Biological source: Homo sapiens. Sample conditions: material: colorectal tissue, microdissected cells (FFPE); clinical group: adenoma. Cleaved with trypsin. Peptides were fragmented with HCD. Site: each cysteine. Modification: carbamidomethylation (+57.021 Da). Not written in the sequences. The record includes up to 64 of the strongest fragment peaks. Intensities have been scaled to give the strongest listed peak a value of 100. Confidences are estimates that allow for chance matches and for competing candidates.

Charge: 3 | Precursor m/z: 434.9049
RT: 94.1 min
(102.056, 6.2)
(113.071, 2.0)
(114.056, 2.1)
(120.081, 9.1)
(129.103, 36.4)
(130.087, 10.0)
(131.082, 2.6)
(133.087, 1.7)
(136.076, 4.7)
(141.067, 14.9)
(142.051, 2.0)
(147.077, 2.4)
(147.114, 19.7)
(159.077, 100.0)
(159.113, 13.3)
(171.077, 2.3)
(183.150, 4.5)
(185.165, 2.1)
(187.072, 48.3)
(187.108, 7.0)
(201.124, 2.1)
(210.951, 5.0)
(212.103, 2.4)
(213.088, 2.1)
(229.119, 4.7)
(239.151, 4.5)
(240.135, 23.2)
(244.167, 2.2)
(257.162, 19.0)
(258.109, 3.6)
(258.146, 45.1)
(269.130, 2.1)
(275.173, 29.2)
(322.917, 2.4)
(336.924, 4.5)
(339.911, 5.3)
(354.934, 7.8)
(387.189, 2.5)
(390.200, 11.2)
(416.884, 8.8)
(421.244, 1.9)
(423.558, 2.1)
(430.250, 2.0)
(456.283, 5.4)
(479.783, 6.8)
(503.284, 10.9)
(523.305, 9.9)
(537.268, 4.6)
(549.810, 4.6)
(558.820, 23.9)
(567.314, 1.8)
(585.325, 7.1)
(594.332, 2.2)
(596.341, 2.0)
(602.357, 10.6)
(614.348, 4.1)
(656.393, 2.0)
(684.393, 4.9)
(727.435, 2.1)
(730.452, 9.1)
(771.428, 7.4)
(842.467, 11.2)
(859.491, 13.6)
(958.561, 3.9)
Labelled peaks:
147.114 y1
275.173 y2
390.200 y3
503.284 y4
602.357 y5
730.452 y6
859.491 y7
430.250 y7^2
958.561 y8
479.783 y8^2
523.305 y9^2
558.820 y10^2
594.332 y11^2
187.072 b2
258.109 b3
129.103 y1-18
130.087 y1-17
257.162 y2-18
258.146 y2-17
585.325 y5-17
842.467 y7-17
421.244 y7-18^2
549.810 y10-18^2
159.077 a2
159.113 internal SV-28
187.108 internal SV
201.124 internal VE-28
229.119 internal VE
387.189 internal ASVE
456.283 internal VEKV
102.056 immonium E
Match: DAASVEKVLDQK
Probability correct: 99%
Lower-ranked matches: n/a
PTMs: none | Calculated monoisotopic mass: 1301.6827 Da | Protein match: Heterogeneous nuclear ribonucleoprotein A/B (HNRNPAB, Q99729) | Species: Homo sapiens | Order taken from the database: none